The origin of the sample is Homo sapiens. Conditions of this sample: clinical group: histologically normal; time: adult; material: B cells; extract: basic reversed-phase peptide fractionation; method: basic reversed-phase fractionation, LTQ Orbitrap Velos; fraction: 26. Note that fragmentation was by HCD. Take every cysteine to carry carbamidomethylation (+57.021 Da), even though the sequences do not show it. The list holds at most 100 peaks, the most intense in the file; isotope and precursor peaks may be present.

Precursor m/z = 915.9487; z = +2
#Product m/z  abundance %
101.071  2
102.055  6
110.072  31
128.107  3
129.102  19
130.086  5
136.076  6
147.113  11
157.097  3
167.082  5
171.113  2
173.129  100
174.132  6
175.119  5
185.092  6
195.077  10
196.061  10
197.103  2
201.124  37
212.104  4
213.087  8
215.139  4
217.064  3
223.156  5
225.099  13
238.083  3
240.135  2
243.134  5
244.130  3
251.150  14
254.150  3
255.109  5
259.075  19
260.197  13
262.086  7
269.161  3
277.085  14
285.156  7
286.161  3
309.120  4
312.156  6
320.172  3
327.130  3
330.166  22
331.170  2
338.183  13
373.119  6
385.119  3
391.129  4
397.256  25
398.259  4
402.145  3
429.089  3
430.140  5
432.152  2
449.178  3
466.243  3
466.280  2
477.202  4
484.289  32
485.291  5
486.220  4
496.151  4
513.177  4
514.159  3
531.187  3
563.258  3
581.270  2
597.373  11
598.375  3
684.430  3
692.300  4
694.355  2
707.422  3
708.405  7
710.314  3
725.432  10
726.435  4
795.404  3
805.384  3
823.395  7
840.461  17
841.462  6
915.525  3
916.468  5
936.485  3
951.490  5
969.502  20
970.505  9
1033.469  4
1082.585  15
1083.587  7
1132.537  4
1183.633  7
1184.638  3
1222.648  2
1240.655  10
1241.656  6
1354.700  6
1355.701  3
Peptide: SIEM(+15.99)NGTLEDQLSHLK (99%)
Modified residues: oxidation on M4
Chemical formula: C76H127N21O29S
Theoretical neutral mass: 1829.8829 Da
Precursor error: -0.0 ppm
Explained intensity: 77%
Bond coverage: 14 of 15
Species: Homo sapiens
Order taken from the database: S1-I2
Peak identities: y1 147.113, y2 260.197, y3 397.256, y4 484.289, y5 597.373, y6 725.432, y7 840.461, y8 969.502, y9 1082.585, y10 1183.633, y11 1240.655, y12 1354.700, b2 201.124, b3 330.166, b4 477.202, y1-H2O 129.102, y1-NH3 130.086, y4-H2O 466.280, y6-H2O 707.422, y6-NH3 708.405, y8-H2O 951.490, y11-H2O 1222.648, b3-H2O 312.156, a2 173.129, int SH-CO 197.103, int TL 215.139, int HL-CO 223.156, int SH 225.099, int IE 243.134, int HL 251.150, int EM(+15.99)-H2O 259.075, int M(+15.99)N 262.086, int EM(+15.99) 277.085, int LSH-H2O 320.172, int LSH 338.183, int EM(+15.99)N-H2O 373.119, int EM(+15.99)N 391.129, int QLSH 466.243, int LEDQ 486.220, Imm-Q 101.071, Imm-E 102.055, Imm-H 110.072, a2 M+1 174.132, b3 M+1 331.170, y3 M+1 398.259, y4 M+1 485.291, y5 M+1 598.375, y6 M+1 726.435, y7 M+1 841.462, y8 M+1 970.505, y9 M+1 1083.587, y10 M+1 1184.638, y11 M+1 1241.656, y12 M+1 1355.701